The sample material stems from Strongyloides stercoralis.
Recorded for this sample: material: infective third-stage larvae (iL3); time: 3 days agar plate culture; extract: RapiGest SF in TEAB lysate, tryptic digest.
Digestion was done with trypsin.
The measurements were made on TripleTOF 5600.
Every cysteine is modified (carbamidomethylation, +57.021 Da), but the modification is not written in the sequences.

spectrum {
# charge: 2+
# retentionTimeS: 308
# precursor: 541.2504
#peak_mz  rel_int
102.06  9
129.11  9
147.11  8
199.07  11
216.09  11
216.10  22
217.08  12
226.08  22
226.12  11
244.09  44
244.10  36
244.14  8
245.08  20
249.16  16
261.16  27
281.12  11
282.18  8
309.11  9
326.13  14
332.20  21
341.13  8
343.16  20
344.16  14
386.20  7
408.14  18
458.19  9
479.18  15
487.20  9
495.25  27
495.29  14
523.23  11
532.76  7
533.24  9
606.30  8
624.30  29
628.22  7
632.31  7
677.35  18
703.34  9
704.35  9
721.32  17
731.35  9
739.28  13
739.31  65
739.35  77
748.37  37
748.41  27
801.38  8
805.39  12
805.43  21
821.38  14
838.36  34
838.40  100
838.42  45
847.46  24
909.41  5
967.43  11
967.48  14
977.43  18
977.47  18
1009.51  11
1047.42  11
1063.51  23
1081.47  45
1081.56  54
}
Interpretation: NEVDEYANK 0.99
Elemental formula: C45H68N12O19
Calculated monoisotopic mass: 1080.4724 Da
Explained intensity: 32%
Cleavages seen: 8 of 8
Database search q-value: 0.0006
From protein: 3-ketoacyl-CoA thiolase, mitochondrial (A0A0K0EH02)
Residues: 178-186
Species: Strongyloides stercoralis
Neutral mass: 1080.486 Da
Order taken from the database: none
Annotation: 147.11 y1 | 261.16 y2 | 332.20 y3 | 495.25 y4 | 624.30 y5 | 739.31 y6 | 838.40 y7 | 967.43 y8 | 343.16 b3 | 458.19 b4 | 606.30 y5-18 | 721.32 y6-18 | 821.38 y7-17 | 226.08 b2-18 | 326.13 b3-17 | 216.10 a2